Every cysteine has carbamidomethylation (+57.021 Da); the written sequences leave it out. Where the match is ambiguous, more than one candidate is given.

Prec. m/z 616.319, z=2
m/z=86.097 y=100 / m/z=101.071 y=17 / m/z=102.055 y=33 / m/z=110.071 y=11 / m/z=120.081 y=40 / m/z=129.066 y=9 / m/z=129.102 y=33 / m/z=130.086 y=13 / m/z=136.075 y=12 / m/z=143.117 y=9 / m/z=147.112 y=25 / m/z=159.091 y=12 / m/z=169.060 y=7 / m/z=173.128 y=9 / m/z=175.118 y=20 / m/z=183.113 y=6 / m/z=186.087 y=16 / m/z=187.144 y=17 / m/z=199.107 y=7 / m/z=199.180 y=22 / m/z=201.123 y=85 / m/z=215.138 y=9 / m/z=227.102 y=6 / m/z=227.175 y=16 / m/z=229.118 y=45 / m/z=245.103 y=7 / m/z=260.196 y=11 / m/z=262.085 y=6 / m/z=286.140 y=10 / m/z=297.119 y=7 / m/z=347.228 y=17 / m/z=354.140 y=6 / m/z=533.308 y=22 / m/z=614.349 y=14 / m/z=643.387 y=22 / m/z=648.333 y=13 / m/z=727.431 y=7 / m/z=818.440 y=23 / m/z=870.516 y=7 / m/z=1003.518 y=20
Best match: VEGQGLDWSLK
Confidence: 99%
Modified residues: none; Formula: C55H86N14O18; Monoisotopic mass: 1230.6245 Da; Explained intensity: 64%; Bond coverage: 8 of 10; Protein match: Neuroblast differentiation-associated protein AHNAK (AHNAK, Q09666); Location: 1115-1125; Organism: Homo sapiens; Observed mass: 1230.623 Da
Fragment matches:
m/z=86.097 y=100 ion=Imm-L/I / m/z=101.071 y=17 ion=Imm-Q / m/z=102.055 y=33 ion=Imm-E / m/z=110.071 y=11 ion=? / m/z=120.081 y=40 ion=? / m/z=129.066 y=9 ion=? / m/z=129.102 y=33 ion=y1-18 / m/z=130.086 y=13 ion=y1-17 / m/z=136.075 y=12 ion=? / m/z=143.117 y=9 ion=? / m/z=147.112 y=25 ion=y1 / m/z=159.091 y=12 ion=Imm-W / m/z=169.060 y=7 ion=? / m/z=173.128 y=9 ion=? / m/z=175.118 y=20 ion=? / m/z=183.113 y=6 ion=? / m/z=186.087 y=16 ion=internal GQ / m/z=187.144 y=17 ion=? / m/z=199.107 y=7 ion=? / m/z=199.180 y=22 ion=? / m/z=201.123 y=85 ion=a2 / m/z=215.138 y=9 ion=? / m/z=227.102 y=6 ion=? / m/z=227.175 y=16 ion=? / m/z=229.118 y=45 ion=b2 / m/z=245.103 y=7 ion=? / m/z=260.196 y=11 ion=y2 / m/z=262.085 y=6 ion=? / m/z=286.140 y=10 ion=b3 / m/z=297.119 y=7 ion=? / m/z=347.228 y=17 ion=y3 / m/z=354.140 y=6 ion=? / m/z=533.308 y=22 ion=y4 / m/z=614.349 y=14 ion=? / m/z=643.387 y=22 ion=? / m/z=648.333 y=13 ion=y5 / m/z=727.431 y=7 ion=? / m/z=818.440 y=23 ion=y7 / m/z=870.516 y=7 ion=? / m/z=1003.518 y=20 ion=y9

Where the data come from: Derived from Homo sapiens. Sample details: clinical group: rheumatoid arthritis; material: CD4+ T cells; treatment: tocilizumab; time: 4 months; method: LC-MS/MS Q Exactive. MS2 fragmentation method: HCD.